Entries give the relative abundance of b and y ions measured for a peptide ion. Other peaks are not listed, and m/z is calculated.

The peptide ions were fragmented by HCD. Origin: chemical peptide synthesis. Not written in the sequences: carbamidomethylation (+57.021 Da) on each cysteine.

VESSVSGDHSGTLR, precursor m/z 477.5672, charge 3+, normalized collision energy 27
175.119|2 <y1>
229.118|23 <b2>
316.150|2 <b3>
335.685|2 <y6²⁺>
393.199|1 <y7²⁺>
421.709|3 <y8²⁺>
446.272|2 <y4>
465.225|20 <y9²⁺>
514.760|13 <y10²⁺>
533.304|5 <y5>
558.276|13 <y11²⁺>
601.792|100 <y12²⁺>
666.313|27 <y13²⁺>
670.363|4 <y6>
785.390|1 <y7>
842.411|5 <y8>
929.444|11 <y9>

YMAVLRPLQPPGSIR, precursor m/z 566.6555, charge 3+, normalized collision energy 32
175.119|1 <y1>
265.158|1 <y5²⁺>
288.203|1 <y2>
295.111|8 <b2>
313.685|5 <y6²⁺>
366.148|4 <b3>
367.705|1 <b6²⁺>
432.257|1 <y4>
465.217|1 <b4>
482.782|1 <y9²⁺>
529.309|4 <y5>
536.802|1 <b9²⁺>
560.833|3 <y10²⁺>
617.375|14 <y11²⁺>
626.362|11 <y6>
666.909|17 <y12²⁺>
702.428|100 <y13²⁺>
734.402|1 <b6>
754.421|1 <y7>
767.948|17 <y14²⁺>
944.539|1 <b8>
964.557|4 <y9>
1072.597|2 <b9>

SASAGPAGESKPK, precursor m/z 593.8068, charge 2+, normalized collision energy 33
147.113|54 <y1>
159.076|67 <b2>
244.166|37 <y2>
246.108|35 <b3>
374.167|18 <b5>
407.227|55 <y8²⁺>
435.738|48 <y9²⁺>
459.293|22 <y4>
471.256|25 <y10²⁺>
514.772|62 <y11²⁺>
645.357|36 <y6>
813.446|98 <y8>
870.468|100 <y9>
941.505|41 <y10>
1028.537|27 <y11>

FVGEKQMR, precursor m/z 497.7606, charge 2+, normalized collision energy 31
175.119|7 <y1>
247.144|9 <b2>
281.660|2 <y4²⁺>
304.166|3 <b3>
306.159|3 <y2>
346.181|2 <y5²⁺>
374.692|28 <y6²⁺>
424.226|25 <y7²⁺>
433.208|1 <b4>
434.218|7 <y3>
562.313|16 <y4>
691.356|6 <y5>
748.377|100 <y6>
847.445|9 <y7>

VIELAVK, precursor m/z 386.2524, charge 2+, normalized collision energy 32
147.113|43 <y1>
213.160|25 <b2>
246.181|52 <y2>
317.218|43 <y3>
336.718|1 <y6²⁺>
342.202|5 <b3>
430.302|38 <y4>
455.286|2 <b4>
526.324|3 <b5>
559.345|100 <y5>
672.429|52 <y6>

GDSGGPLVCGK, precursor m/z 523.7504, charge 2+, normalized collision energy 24
147.113|4 <y1>
173.056|26 <b2>
204.134|27 <y2>
260.088|16 <b3>
317.109|8 <b4>
337.189|46 <y6²⁺>
364.165|86 <y3>
365.699|26 <y7²⁺>
374.131|29 <b5>
394.210|8 <y8²⁺>
437.726|67 <y9²⁺>
463.233|35 <y4>
471.183|1 <b6>
495.240|5 <y10²⁺>
576.317|8 <y5>
584.267|8 <b7>
673.370|100 <y6>
683.336|14 <b8>
730.392|59 <y7>
787.413|53 <y8>
843.367|6 <b9>
874.445|33 <y9>
900.388|1 <b10>

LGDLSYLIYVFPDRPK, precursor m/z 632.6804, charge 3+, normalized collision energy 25
147.113|4 <y1>
171.113|21 <b2>
258.150|3 <y4²⁺>
286.140|17 <b3>
306.677|5 <y5²⁺>
399.224|5 <b4>
511.277|4 <y8²⁺>
515.294|6 <y4>
567.819|3 <y9²⁺>
612.346|22 <y5>
624.361|3 <y10²⁺>
705.893|6 <y11²⁺>
749.409|30 <y12²⁺>
759.415|18 <y6>
762.403|5 <b7>
805.951|17 <y13²⁺>
858.483|7 <y7>
863.464|52 <y14²⁺>
875.464|9 <b15²⁺>
891.975|100 <y15²⁺>
1021.547|10 <y8>
1038.551|5 <b9>
1134.631|4 <y9>

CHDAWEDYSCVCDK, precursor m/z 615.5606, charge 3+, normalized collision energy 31
147.113|50 <y1>
262.140|11 <y2>
298.097|22 <b2>
335.624|9 <b5²⁺>
413.124|10 <b3>
422.170|43 <y3>
484.161|52 <b4>
521.239|35 <y4>
670.240|29 <b5>
681.260|38 <y10²⁺>
681.269|38 <y5>
768.302|100 <y6>
799.283|19 <b6>
914.310|50 <b7>
931.365|8 <y7>
1046.392|23 <y8>

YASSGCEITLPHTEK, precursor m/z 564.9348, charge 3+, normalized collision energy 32
147.113|6 <y1>
235.108|32 <b2>
257.635|1 <y4²⁺>
276.155|2 <y2>
306.161|8 <y5²⁺>
322.140|4 <b3>
362.703|2 <y6²⁺>
377.203|14 <y3>
409.172|1 <b4>
413.227|1 <y7²⁺>
466.193|2 <b5>
469.769|2 <y8²⁺>
514.262|9 <y4>
534.290|1 <y9²⁺>
611.315|100 <y5>
614.306|4 <y10²⁺>
626.224|3 <b6>
642.816|6 <y11²⁺>
686.332|4 <y12²⁺>
724.399|19 <y6>
729.848|8 <y13²⁺>
755.266|8 <b7>
765.367|5 <y14²⁺>
825.446|54 <y7>
868.351|2 <b8>
938.531|20 <y8>
969.398|1 <b9>
1067.573|13 <y9>
1082.482|1 <b10>
1227.604|2 <y10>
1284.625|3 <y11>

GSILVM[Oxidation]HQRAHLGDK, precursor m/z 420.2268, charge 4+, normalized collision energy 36
145.061|35 <b2>
147.113|97 <y1>
258.145|15 <b3>
262.140|36 <y2>
319.161|83 <y3>
354.525|9 <y9³⁺>
398.725|7 <y7²⁺>
403.537|5 <y10³⁺>
432.245|46 <y4>
436.559|16 <y11³⁺>
462.754|29 <y8²⁺>
474.254|6 <y12³⁺>
531.284|100 <y9²⁺>
569.304|17 <y5>
604.801|56 <y10²⁺>
654.336|30 <y11²⁺>
796.442|18 <y7>
924.501|30 <y8>
1061.560|21 <y9>

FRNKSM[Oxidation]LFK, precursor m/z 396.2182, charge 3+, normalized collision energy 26
147.113|100 <y1>
273.661|18 <b4²⁺>
294.181|69 <y2>
304.177|19 <b2>
317.177|56 <b5²⁺>
321.170|13 <y5²⁺>
390.695|33 <b6²⁺>
407.265|50 <y3>
418.220|28 <b3>
447.237|82 <b7²⁺>
520.289|14 <y8²⁺>
520.771|58 <b8²⁺>
546.315|79 <b4>
554.301|33 <y4>
633.347|13 <b5>
641.333|29 <y5>
780.382|12 <b6>
893.466|6 <b7>

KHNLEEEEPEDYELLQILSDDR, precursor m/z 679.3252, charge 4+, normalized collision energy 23
175.119|9 <y1>
290.146|18 <y2>
303.148|5 <y5²⁺>
359.690|7 <y6²⁺>
405.173|17 <y3>
423.719|10 <y7²⁺>
440.712|4 <b7²⁺>
480.261|8 <y8²⁺>
492.205|69 <y4>
505.233|18 <b8²⁺>
548.234|3 <b13³⁺>
585.928|10 <b14³⁺>
605.289|90 <y5>
623.623|20 <b15³⁺>
666.309|9 <b16³⁺>
675.794|10 <b11²⁺>
704.004|4 <b17³⁺>
718.373|59 <y6>
757.326|15 <b12²⁺>
821.847|95 <b13²⁺>
846.432|42 <y7>
853.418|7 <y14²⁺>
878.389|100 <b14²⁺>
880.416|5 <b7>
934.931|34 <b15²⁺>
959.516|5 <y8>
998.960|61 <b16²⁺>
1009.458|9 <b8>
1055.502|16 <b17²⁺>